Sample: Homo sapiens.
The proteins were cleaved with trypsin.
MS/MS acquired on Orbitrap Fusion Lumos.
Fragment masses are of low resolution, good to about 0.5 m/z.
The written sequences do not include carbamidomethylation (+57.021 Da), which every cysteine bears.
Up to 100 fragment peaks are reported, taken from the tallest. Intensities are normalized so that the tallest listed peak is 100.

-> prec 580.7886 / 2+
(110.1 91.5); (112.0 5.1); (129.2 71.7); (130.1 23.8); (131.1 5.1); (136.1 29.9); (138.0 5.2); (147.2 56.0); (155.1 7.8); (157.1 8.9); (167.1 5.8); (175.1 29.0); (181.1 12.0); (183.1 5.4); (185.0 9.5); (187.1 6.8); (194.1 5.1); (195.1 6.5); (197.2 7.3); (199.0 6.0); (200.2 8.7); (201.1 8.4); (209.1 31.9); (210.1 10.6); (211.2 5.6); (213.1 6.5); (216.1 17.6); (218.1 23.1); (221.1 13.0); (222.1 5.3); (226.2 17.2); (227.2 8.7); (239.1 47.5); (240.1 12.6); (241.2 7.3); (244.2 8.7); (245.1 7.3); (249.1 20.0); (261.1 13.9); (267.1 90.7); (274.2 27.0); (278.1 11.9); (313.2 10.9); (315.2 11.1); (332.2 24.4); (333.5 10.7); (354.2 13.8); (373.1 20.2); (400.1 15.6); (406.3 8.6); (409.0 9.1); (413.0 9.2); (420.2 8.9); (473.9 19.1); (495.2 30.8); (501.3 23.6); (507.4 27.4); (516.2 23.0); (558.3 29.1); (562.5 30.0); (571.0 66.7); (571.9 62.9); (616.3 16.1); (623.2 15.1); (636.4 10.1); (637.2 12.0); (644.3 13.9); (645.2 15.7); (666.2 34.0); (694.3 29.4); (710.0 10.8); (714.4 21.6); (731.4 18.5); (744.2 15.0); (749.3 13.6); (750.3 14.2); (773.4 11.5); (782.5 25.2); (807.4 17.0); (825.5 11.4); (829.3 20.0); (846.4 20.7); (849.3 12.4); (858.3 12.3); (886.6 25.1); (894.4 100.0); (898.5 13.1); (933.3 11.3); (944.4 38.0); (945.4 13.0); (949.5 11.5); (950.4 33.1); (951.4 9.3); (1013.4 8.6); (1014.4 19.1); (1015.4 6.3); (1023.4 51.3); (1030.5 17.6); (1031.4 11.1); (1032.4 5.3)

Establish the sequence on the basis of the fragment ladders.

Neutral precursor mass: 1159.563 Da, from m/z 580.7886 at charge 2+.

The y ions, taken from the C-terminus, build up from water plus a proton (19.018):
y1 147.2: +128.2 = K/Q
y2 218.1: +70.9 = A
y3 332.2: +114.1 = N
y4 495.2: +163.0 = Y
y5 623.2: +128.0 = K/Q
y6 694.3: +71.1 = A
y7 807.4: +113.1 = L/I
y8 894.4: +87.0 = S
y9 1023.4: +129.0 = E
Gap between the last y ion and the whole peptide (MH+): 137.2 = H

The b-ion series, read from the N-terminus, with a start of 1.007 (one proton):
b2 267.1: +266.1 = a gap that may be E + H (this step gives no order)
b3 354.2: +87.1 = S
b? 666.2: +312.0 = possibly R + R
b? 829.3: +163.1 = Y
b? 1014.4: +185.1 = a gap that may be A + N, or G + K/Q (this step gives no order)
Spacing between the final b ion and MH+ minus water: 128.2 = K/Q

The matched peptide reads HESLAQYNAK and has a calculated mass of 1159.562 Da. The masses do not tell L from I or K from Q, so that choice is not read from the ladders.

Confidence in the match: almost certain, 99%
Interpreted peaks:
  129.2 y1-H2O
  136.1 immonium Y
  147.2 y1
  200.2 y2-H2O
  218.1 y2
  239.1 a2
  249.1 b2-H2O
  267.1 b2
  315.2 y3-NH3
  332.2 y3
  354.2 b3
  495.2 y4
  623.2 y5
  666.2 b6
  694.3 y6
  807.4 y7
  829.3 b7
  894.4 y8
  1014.4 b9
  1015.4 b9 13C
  1023.4 y9